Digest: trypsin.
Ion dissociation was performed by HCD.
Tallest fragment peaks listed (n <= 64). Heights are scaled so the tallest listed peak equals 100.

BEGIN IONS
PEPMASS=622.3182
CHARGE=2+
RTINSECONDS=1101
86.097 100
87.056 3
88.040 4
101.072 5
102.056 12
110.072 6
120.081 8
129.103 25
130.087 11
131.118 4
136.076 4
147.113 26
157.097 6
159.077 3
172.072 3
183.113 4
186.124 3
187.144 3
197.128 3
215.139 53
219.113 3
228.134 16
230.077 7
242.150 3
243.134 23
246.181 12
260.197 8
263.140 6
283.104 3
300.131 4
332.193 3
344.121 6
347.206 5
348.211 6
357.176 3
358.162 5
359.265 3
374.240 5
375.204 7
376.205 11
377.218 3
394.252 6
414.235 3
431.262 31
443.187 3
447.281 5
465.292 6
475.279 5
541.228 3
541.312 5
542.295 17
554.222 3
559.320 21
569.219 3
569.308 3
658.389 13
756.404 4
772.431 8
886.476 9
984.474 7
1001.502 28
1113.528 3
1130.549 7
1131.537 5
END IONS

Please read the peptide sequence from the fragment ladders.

Precursor record: m/z 622.3182 | charge 2+ | neutral mass 1242.622 Da.

The y series is read from the C-terminus and starts from water plus a proton (19.018):
y1 147.113: +128.095 = K
y2 260.197: +113.084 = L/I
y3 374.240: +114.043 = N
y4 431.262: +57.022 = G
y5 559.320: +128.058 = Q
y6 658.389: +99.069 = V
y7 772.431: +114.042 = N
y8 886.476: +114.045 = N
y9 1001.502: +115.026 = D
y10 1130.549: +129.047 = E
Taking the last y ion from MH+ leaves 113.08 = L/I

b ions read from the N-terminal end; the starting point is a proton (1.007):
b2 243.134: +242.127 = perhaps E + L/I, or K + N (order unknown)
b3 358.162: +115.028 = D

LEDNNVQGNLK, calculated mass 1242.620 Da, is the peptide that was matched. Note that the steps do not separate L from I.

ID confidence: 0.99
Annotated peaks: [(147.113, "y1"), (260.197, "y2"), (374.240, "y3"), (431.262, "y4"), (559.320, "y5"), (658.389, "y6"), (772.431, "y7"), (886.476, "y8"), (1001.502, "y9"), (1130.549, "y10"), (243.134, "b2"), (358.162, "b3"), (129.103, "y1-H2O"), (130.087, "y1-NH3"), (414.235, "y4-NH3"), (542.295, "y5-NH3"), (984.474, "y9-NH3"), (1113.528, "y10-NH3"), (569.219, "b5-NH3"), (215.139, "a2"), (172.072, "internal-GN"), (228.134, "internal-VQ"), (230.077, "internal-DN"), (300.131, "internal-QGN"), (344.121, "internal-DNN"), (443.187, "internal-DNNV"), (86.097, "immonium L/I"), (87.056, "immonium N"), (88.040, "immonium D"), (101.072, "immonium Q"), (102.056, "immonium E")]